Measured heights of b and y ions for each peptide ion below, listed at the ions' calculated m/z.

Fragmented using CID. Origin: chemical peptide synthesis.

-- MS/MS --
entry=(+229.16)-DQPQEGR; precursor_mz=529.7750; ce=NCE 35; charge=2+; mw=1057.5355
m/z          height       label
175.119      80           y1
232.140      559          y2
345.197      999          b1
361.183      40           y3
473.256      559          b2
489.242      30           y4
570.308      30           b3
586.294      300          y5
698.367      400          b4
714.353      749          y6
827.410      909          b5
884.431      160          b6

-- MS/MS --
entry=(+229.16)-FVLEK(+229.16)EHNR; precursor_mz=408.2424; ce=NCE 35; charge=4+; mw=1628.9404
m/z          height       label
175.119      180          y1
185.759      10           y4(3+)
213.614      210          y3(2+)
278.135      60           y4(2+)
289.162      290          y2
304.845      430          y5(3+)
347.859      250          y6(3+)
377.239      370          b1
385.554      460          y7(3+)
418.577      50           y8(3+)
426.221      380          y3
447.936      370          b7(3+)
456.764      829          y5(2+)
476.307      999          b2
485.950      320          b8(3+)
521.286      989          y6(2+)
538.349      569          b5(2+)
555.263      210          y4
577.828      559          y7(2+)
589.391      360          b3
602.871      559          b6(2+)
627.362      40           y8(2+)
671.400      20           b7(2+)
718.434      110          b4

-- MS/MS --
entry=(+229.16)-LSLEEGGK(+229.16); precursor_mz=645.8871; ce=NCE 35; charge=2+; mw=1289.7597
m/z          height       label
343.254      390          b1
374.706      20           y5(2+)
376.276      350          y1
430.286      310          b2
431.248      50           y6(2+)
433.297      290          y2
490.319      689          y3
543.370      310          b3
619.361      609          y4
672.413      529          b4
748.404      430          y5
801.456      589          b5
858.477      170          b6
861.488      250          y6
915.498      160          b7
948.520      999          y7

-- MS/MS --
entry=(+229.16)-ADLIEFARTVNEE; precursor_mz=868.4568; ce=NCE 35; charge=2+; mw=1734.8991
m/z          height       label
301.207      130          b1
391.146      20           y3
416.234      999          b2
490.214      10           y4
529.318      420          b3
547.759      10           y9(2+)
573.329      130          b8(2+)
591.262      30           y5
604.301      10           y10(2+)
623.853      100          b9(2+)
642.402      390          b4
660.843      20           y11(2+)
673.388      130          b10(2+)
718.357      10           y12(2+)
730.409      310          b11(2+)
747.363      120          y6
771.445      679          b5
794.930      739          b12(2+)
818.400      200          y7
918.513      240          b6
965.469      539          y8
989.551      210          b7
1094.511     420          y9
1145.652     60           b8
1207.595     310          y10
1246.699     10           b9
1320.679     819          y11
1345.768     50           b10
1435.706     210          y12
1459.811     20           b11

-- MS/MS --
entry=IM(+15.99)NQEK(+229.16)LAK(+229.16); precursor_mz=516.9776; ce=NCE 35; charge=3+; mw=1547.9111
m/z          height       label
261.127      60           b2
375.170      50           b3
376.276      999          y1
447.313      360          y2
459.331      210          y4(2+)
495.268      440          b6(2+)
503.228      50           b4
523.852      180          y5(2+)
551.810      160          b7(2+)
560.397      190          y3
587.329      90           b8(2+)
587.882      180          y6(2+)
632.271      30           b5
644.903      529          y7(2+)
718.421      30           y8(2+)

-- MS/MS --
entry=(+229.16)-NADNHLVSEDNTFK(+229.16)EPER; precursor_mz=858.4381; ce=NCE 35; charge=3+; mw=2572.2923
m/z          height       label
344.213      50           b1
391.193      162          b5(2+)
401.214      225          y3
415.250      37           b2
444.261      37           y5(2+)
447.735      50           b6(2+)
497.269      50           b7(2+)
530.257      400          y4
568.319      50           y7(2+)
625.341      999          y8(2+)
644.320      112          b4
682.854      200          y9(2+)
747.375      12           y10(2+)
770.365      75           b12(2+)
781.379      162          b5
790.891      62           y11(2+)
840.426      412          y12(2+)
843.900      312          b13(2+)
887.515      25           y5
894.463      50           b6
896.968      37           y13(2+)
965.497      87           y14(2+)
993.531      87           b7
1022.518     562          y15(2+)
1034.583     50           y6
1080.564     87           b8
1087.050     450          b15(2+)
1115.551     100          y17(2+)
1135.631     37           y7
1200.098     287          b17(2+)
1209.606     649          b9
1249.674     50           y8
1324.633     262          b10
1364.701     37           y9
1580.775     37           y11
1679.844     62           y12
1792.928     25           y13

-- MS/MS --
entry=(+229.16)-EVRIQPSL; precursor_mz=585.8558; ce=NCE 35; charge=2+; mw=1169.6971
m/z          height       label
219.134      143          y2
316.187      619          y3
359.213      476          b1
364.237      95           b4(2+)
428.266      999          b5(2+)
458.281      190          b2
476.793      238          b6(2+)
520.309      666          b7(2+)
557.329      48           y5
614.382      190          b3
713.430      95           y6
727.466      190          b4
812.499      666          y7
855.525      523          b5

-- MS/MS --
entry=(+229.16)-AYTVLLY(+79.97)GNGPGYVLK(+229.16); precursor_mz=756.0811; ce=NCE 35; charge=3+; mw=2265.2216
m/z          height       label
301.207      40           b1
376.276      829          y1
453.287      450          y6(2+)
464.271      70           b2
481.797      160          y7(2+)
489.360      999          y2
538.819      90           y8(2+)
565.318      50           b3
588.428      669          y3
664.387      220          b4
688.844      180          y10(2+)
745.386      190          y11(2+)
751.492      20           y4
777.471      190          b5
801.928      70           y12(2+)
808.513      70           y5
851.463      60           y13(2+)
890.555      519          b6
901.986      40           y14(2+)
905.566      210          y6
962.587      90           y7
983.518      70           y15(2+)
1076.630     40           y8
1133.652     230          y9
1190.606     50           b8
1304.649     120          b9
1361.670     130          b10
1376.681     20           y10

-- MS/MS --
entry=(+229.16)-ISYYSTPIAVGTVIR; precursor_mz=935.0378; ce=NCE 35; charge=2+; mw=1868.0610
m/z          height       label
288.203      20           y2
343.254      360          b1
387.271      20           y3
430.286      350          b2
463.295      20           y9(2+)
488.319      20           y4
513.819      20           y10(2+)
545.341      170          y5
593.350      460          b3
638.867      20           y12(2+)
644.409      120          y6
715.446      150          y7
720.398      20           y13(2+)
756.413      599          b4
828.530      40           y8
843.445      380          b5
925.583      929          y9
944.493      350          b6
1026.631     320          y10
1113.663     799          y11
1154.630     170          b8
1225.667     240          b9
1276.726     699          y12
1324.735     250          b10
1381.756     40           b11
1439.789     300          y13
1482.804     90           b12
1526.821     999          y14
1581.873     20           b13
1694.957     120          b14